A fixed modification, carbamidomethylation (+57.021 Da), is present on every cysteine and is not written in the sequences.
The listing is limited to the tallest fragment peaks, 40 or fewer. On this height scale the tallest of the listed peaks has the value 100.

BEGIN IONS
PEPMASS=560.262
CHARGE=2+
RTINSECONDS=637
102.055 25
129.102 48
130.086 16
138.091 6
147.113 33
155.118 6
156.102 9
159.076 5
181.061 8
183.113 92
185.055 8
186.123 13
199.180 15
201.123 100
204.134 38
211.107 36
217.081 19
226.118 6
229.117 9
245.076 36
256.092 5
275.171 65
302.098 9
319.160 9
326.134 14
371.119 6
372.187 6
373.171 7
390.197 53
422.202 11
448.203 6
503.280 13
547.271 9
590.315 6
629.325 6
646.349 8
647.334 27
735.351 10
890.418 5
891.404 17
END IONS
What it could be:
  EVDEGSLN[Deamidated]AGK: 99%
Mods: deamidation on N8
Molecular formula: C45H74N12O21
Calculated mass: 1118.5091 Da
Bonds covered: 8 of 10
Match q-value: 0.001
Species: Mus musculus
Observed mass: 1118.509 Da
Order not shown by the fragments: E1-V2, D3-E4
Assignments: a2 at 201.12; y3 at 275.17; y4 at 390.20; y1-H2O at 129.10; y2 at 204.13; internal DE at 245.08; b2-H2O at 211.11; y1 at 147.11; y7 at 647.33; a1 at 102.06; internal DE-CO at 217.08; y9 at 891.40; y1-NH3 at 130.09; b3-H2O at 326.13; y5 at 503.28; y2-H2O at 186.12; b2 at 229.12; internal DEG at 302.10; y4-NH3 at 373.17; y6 at 590.32; y4-H2O at 372.19; y7-H2O at 629.33

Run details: The origin of the sample is Mus musculus. Epithelial cells were lysed in boiling SDS buffer, digested with LysC by FASP and fractionated by SAX into pH fractions. Mucus samples were prepared by FASP with guanidinium chloride. Analysis was by nanoLC-MS/MS on a Q Exactive. Sample details: fraction: SAX fraction pH 3. Fragmentation = HCD.